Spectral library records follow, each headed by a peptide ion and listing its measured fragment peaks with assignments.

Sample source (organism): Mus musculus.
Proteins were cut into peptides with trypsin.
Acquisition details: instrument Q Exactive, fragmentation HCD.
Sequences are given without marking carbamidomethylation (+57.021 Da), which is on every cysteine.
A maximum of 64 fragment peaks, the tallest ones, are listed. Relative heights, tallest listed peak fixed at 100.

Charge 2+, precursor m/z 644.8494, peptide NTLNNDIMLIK
```text
120.0812  8%
129.1025  14% "y1-H2O"
130.0658  19%
130.0868  15% "y1-NH3"
136.0761  18%
143.0820  19%
147.1132  32% "y1"
159.0922  51%
170.0605  10%
171.0768  22%
187.1452  15% "internal TL-CO"
188.1035  43% "a2"
197.1288  8% "internal TL-H2O"
198.0881  17% "b2-H2O"
199.1817  10%
215.1401  4% "internal TL"
216.0985  54% "b2"
228.1349  10% "internal LN"
245.1327  3% "internal IM"
260.1971  23% "y2"
283.1783  14%
284.1615  10%
285.1572  4%
294.1465  4%
311.1722  23% "b3-H2O"
329.1827  9% "b3"
343.1607  4% "internal NDI"
344.1210  6% "internal NND"
351.1352  17%
358.2149  4% "internal IML"
368.1603  4%
373.2821  20% "y3"
457.2091  14% "internal LNND"
473.2429  3% "internal DIML"
474.1996  4% "internal NDIM"
504.3233  31% "y4"
547.2139  6%
570.8113  4%
588.2424  12%
596.3112  4%
613.3354  4%
617.4074  22% "y5"
636.3464  3%
660.3057  12%
667.2772  10%
684.3026  13%
701.3267  16%
732.4379  16% "y6"
780.3696  3%
797.3816  10%
805.3903  7%
814.4147  9%
846.4776  34% "y7"
859.4476  3%
899.4054  4%
943.4933  18% "y8-NH3"
960.5224  100% "y8"
971.4888  8%
1056.5752  3% "y9-NH3"
1073.6018  61% "y9"
1075.5842  5%
1184.6370  11%
1185.6210  4%
1205.6267  4%
```
Est. probability: 0.99